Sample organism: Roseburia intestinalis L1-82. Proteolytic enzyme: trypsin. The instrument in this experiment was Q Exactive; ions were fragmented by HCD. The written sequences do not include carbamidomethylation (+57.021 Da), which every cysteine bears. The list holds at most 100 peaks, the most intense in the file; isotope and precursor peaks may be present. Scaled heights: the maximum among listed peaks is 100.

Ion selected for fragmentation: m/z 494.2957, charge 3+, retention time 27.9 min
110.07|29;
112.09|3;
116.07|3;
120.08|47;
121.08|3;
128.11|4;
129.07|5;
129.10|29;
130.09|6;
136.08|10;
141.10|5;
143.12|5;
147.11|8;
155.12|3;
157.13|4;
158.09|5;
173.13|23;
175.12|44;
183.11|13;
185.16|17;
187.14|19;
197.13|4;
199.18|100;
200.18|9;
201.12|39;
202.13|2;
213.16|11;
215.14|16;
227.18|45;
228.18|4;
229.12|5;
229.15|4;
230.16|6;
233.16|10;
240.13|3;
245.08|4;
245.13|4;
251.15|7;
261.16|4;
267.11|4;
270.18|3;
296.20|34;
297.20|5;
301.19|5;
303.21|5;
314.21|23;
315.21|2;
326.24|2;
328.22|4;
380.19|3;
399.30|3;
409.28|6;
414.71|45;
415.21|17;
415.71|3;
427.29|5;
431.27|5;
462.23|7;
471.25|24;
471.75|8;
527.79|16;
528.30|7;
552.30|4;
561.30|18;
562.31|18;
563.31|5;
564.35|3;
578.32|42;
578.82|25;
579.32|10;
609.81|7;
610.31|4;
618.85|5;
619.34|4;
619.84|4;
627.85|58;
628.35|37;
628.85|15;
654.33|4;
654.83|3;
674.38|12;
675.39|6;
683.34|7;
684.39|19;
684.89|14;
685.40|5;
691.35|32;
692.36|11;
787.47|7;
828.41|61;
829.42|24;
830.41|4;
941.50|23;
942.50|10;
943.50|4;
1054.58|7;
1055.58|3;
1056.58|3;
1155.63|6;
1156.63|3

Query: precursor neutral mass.
1479.865 Da, which is the difference m/z − 1.00728 multiplied by 3.

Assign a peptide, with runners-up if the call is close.
ILVTLLHEMQKR (confidence 99%)

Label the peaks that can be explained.
175.12 y1, 303.21 y2, 431.27 y3, 562.31 y4, 691.35 y5, 828.41 y6, 414.71 y6^2, 941.50 y7, 471.25 y7^2, 1054.58 y8, 527.79 y8^2, 1155.63 y9, 578.32 y9^2, 627.85 y10^2, 684.39 y11^2, 227.18 b2, 326.24 b3, 427.29 b4, 158.09 y1-17, 618.85 y10-18^2, 409.28 b4-18, 199.18 a2, 399.30 a4, 173.13 internal VT-28, 183.11 internal VT-18, 185.16 internal LV-28, 187.14 internal TL-28, 197.13 internal TL-18, 201.12 internal VT, 213.16 internal LV, 215.14 internal TL, 251.15 internal LH, 267.11 internal HE, 296.20 internal LVT-18, 314.21 internal LVT, 328.22 internal TLL, 380.19 internal LHE, 110.07 Imm-H, 112.09 Imm-R-17, 200.18 a2 13C, 202.13 internal VT 13C, 228.18 b2 13C, 297.20 internal LVT-18 13C, 315.21 internal LVT 13C, 415.21 y6^2 13C, 415.71 y6^2 13C2, 471.75 y7^2 13C, 528.30 y8^2 13C, 563.31 y4 13C, 578.82 y9^2 13C, 579.32 y9^2 13C2, 628.35 y10^2 13C, 628.85 y10^2 13C2, 684.89 y11^2 13C, 685.40 y11^2 13C2, 692.36 y5 13C, 829.42 y6 13C, 830.41 y6 13C2, 942.50 y7 13C, 943.50 y7 13C2, 1055.58 y8 13C, 1056.58 y8 13C2, 1156.63 y9 13C